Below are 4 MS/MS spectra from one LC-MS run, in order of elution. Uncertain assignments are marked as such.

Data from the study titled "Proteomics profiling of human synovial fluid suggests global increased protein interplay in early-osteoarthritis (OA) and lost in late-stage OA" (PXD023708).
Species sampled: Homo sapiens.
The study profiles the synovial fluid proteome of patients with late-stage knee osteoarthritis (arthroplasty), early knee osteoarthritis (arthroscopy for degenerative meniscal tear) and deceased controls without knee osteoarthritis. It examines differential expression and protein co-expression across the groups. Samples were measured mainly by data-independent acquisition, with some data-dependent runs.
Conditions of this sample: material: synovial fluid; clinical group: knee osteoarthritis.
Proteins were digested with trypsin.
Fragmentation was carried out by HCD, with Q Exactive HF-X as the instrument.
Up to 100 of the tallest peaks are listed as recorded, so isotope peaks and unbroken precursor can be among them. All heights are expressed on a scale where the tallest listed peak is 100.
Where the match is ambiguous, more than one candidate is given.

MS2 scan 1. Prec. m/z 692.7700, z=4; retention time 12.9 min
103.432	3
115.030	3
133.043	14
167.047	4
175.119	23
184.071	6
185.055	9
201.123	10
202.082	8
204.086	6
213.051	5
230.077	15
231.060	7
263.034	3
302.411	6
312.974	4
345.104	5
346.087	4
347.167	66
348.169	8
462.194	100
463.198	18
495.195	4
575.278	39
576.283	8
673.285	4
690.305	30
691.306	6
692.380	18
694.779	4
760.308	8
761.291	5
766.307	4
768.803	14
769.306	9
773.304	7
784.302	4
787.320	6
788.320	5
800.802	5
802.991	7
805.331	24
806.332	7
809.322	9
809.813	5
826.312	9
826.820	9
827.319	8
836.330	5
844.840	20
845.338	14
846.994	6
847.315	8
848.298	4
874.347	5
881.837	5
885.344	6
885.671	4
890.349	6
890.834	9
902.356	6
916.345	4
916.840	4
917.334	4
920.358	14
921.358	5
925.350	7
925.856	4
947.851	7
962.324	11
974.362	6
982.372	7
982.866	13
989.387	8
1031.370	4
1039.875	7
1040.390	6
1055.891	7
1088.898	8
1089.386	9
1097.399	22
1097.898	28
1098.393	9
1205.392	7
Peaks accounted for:
175.119 y1 +R
347.167 y3 +GD
462.194 y4 +D
575.278 y5 +I
690.305 y6 +D
805.331 y7 +D
920.358 y8 +D
768.803 y14 2+
826.312 y15 2+ +D
890.349 y16 2+ +Q
947.851 y17 2+ +D
1055.891 y19 2+ +DT
846.994 y22 3+ +DQK(cam)
885.344 y23 3+ +D
230.077 b2 +ND
345.104 b3 +D
773.304 b6 +QK(cam)D
874.347 b7 +T
989.387 b8 +D
495.195 b8 2+
809.322 b14 2+
844.840 b15 2+ +A
982.372 b17 2+ +C(cam)D
1039.875 b18 2+ +D
1097.399 b19 2+ +D
673.285 y6-NH3
787.320 y7-H2O
902.356 y8-H2O
881.837 y16-NH3 2+
213.051 b2-NH3
800.802 b14-NH3 2+
836.330 b15-NH3 2+
916.345 b16-NH3 2+
1031.370 b18-NH3 2+
202.082 a2
231.060 int. DD
346.087 int. DDD
133.043 C(cam) immonium
348.169 y3 isotope
463.198 y4 isotope
576.283 y5 isotope
691.306 y6 isotope
769.306 y14 2+ isotope
788.320 y7-H2O isotope
806.332 y7 isotope
826.820 y15 2+ isotope
827.319 y15 2+ 2nd isotope
845.338 b15 2+ isotope
885.671 y23 3+ isotope
916.840 b16-NH3 2+ isotope
917.334 b16-NH3 2+ 2nd isotope
921.358 y8 isotope
982.866 b17 2+ isotope
1097.898 b19 2+ isotope
1098.393 b19 2+ 2nd isotope
Rank 1: NDDQK(cam)DTDQDGRGDAC(cam)DDDIDGDR
Confidence: more likely than not, 70%

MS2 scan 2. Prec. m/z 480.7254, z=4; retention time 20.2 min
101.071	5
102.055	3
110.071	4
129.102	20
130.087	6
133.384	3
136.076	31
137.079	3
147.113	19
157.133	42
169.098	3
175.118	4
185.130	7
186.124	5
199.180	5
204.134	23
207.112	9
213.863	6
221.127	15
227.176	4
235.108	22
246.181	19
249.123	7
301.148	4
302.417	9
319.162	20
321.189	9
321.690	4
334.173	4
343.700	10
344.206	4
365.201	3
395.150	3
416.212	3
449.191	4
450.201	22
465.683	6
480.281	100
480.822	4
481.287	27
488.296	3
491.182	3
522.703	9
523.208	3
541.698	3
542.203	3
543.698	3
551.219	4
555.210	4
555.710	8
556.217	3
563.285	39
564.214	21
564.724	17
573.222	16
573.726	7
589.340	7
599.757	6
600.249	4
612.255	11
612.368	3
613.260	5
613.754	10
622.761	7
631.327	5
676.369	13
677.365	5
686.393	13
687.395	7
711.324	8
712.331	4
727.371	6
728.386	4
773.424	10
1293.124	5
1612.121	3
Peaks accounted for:
147.113 y1 +K
204.134 y2 +G
319.162 y3 +D
450.201 y4 +M
563.285 y5 +L
676.369 y6 +I
465.683 b7 2+
522.703 b9 2+ +GG
573.222 b10 2+ +T
622.761 b11 2+ +V
129.102 y1-H2O
130.087 y1-NH3
186.124 y2-H2O
301.148 y3-H2O
613.754 b11-H2O 2+
101.071 Q immonium
110.071 H immonium
523.208 b9 2+ isotope
573.726 b10 2+ isotope
Rank 1: KC(cam)HTC(cam)QN(deam)GGTVILMDGK
Confidence: highly likely, 95%
Error: +1.3 ppm
Explained intensity: 30%
Residues whose order the peaks leave open: K1-N7

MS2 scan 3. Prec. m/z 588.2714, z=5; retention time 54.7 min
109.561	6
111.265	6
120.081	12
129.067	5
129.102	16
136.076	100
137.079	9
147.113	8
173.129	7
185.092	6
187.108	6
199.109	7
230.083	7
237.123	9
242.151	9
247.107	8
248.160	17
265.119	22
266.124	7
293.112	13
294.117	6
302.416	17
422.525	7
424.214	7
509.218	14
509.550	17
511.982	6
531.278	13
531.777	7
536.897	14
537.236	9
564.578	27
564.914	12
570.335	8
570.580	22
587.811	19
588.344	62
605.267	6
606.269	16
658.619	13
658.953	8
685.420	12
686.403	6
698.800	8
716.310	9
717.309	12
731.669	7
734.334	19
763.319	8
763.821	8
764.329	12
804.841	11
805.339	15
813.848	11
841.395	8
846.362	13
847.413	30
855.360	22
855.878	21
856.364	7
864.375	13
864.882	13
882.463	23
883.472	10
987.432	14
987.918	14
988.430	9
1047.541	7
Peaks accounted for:
147.113 y1 +K
248.160 y2 +T
606.269 y5 +NED
734.334 y6 +Q
847.413 y7 +L
424.214 y7 2+
1047.541 y9 +TV
422.525 b11 3+
698.800 b12 2+ +M
763.319 b13 2+ +E
509.218 b13 3+
813.848 b14 2+ +T
864.375 b15 2+ +T
129.102 y1-H2O
716.310 y6-H2O
717.309 y6-NH3
804.841 b14-H2O 2+
855.360 b15-H2O 2+
987.432 b17-H2O 2+
129.067 int. AG
237.123 int. TY-CO
242.151 int. LQ
247.107 int. TY-H2O
265.119 int. TY
266.124 int. HAG
136.076 Y immonium
137.079 Y immonium isotope
509.550 b13 3+ isotope
763.821 b13 2+ isotope
764.329 b13 2+ 2nd isotope
805.339 b14-H2O 2+ isotope
864.882 b15 2+ isotope
Rank 1: HC(cam)HVTDHIHAGMETTYTVLQNEDTK
Confidence: highly likely, 90%
Error: +0.8 ppm
Explained intensity: 52%
Termini: one end was not made by the enzyme
Residues whose order the peaks leave open: H1-G11, T17-V18, N21-D23

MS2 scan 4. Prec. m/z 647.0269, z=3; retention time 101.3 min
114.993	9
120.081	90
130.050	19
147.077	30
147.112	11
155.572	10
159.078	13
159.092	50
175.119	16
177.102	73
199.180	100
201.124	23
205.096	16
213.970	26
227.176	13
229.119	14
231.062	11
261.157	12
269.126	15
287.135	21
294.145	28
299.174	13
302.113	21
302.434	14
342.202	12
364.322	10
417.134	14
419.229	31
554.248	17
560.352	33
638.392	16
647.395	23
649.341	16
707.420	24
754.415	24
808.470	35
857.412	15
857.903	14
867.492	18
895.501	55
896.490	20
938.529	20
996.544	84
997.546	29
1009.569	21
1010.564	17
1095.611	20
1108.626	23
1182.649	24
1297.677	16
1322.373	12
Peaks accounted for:
147.112 y1 +K
754.415 y6
867.492 y7 +L
938.529 y8 +A
1009.569 y9 +A
1108.626 y10 +V
205.096 b2 +GF
147.077 y2-NH3 2+
177.102 a2
269.126 int. TGQ-H2O
287.135 int. TGQ
299.174 int. GQI
120.081 F immonium
1010.564 y9 isotope
Rank 1: GFGGLTGQIVAALSTAK(cam)YK
Confidence: less likely, 35%